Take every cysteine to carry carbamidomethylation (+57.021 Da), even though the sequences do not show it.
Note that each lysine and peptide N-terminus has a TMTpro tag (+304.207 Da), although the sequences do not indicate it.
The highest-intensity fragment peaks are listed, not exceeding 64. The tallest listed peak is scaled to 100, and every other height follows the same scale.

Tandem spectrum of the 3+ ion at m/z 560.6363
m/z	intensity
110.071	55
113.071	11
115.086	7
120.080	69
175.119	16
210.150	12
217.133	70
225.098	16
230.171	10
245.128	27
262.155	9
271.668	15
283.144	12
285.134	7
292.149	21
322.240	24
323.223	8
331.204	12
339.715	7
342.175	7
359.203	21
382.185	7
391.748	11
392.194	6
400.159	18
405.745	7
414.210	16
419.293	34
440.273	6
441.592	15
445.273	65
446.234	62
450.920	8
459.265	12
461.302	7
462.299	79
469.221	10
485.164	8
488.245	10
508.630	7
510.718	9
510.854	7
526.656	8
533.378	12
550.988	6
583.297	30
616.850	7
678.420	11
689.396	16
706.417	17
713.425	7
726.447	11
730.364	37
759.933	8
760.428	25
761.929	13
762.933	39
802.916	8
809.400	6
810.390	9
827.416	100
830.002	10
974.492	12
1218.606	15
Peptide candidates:
1) R(cit)PFFPFHSPSR - good, 90%
Mods: citrullination on R1 | Calculated monoisotopic mass: 1678.8905 Da | Mass error: -2.0 ppm | Matched intensity: 57% | From protein: Alpha-crystallin B chain (CRYAB, P02511) | Location: 12-22 | Organism: Homo sapiens
Peak assignments:
827.42,y7
462.30,b1
120.08,imm F
446.23,y4
110.07,imm H
730.36,y6
583.30,y5
245.13,y2-17
359.20,y3
292.15,y5^2
706.42,b3
414.21,y7^2
689.40,b3-17
175.12,y1
225.10,HS internal
1218.61,y10
271.67,b2-17^2
974.49,y8
283.14,y5-18^2
678.42,a3
469.22,PFHS internal
262.16,y2
810.39,y7-17
342.18,y3-17
285.13,FH internal
382.19,PFH internal
809.40,y7-18
392.19,PFF internal

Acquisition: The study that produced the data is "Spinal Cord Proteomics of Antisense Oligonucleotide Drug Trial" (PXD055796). Species sampled: Homo sapiens. The peptides come from proteins digested with trypsin. MS2 spectra: HCD, acquired on Orbitrap Astral.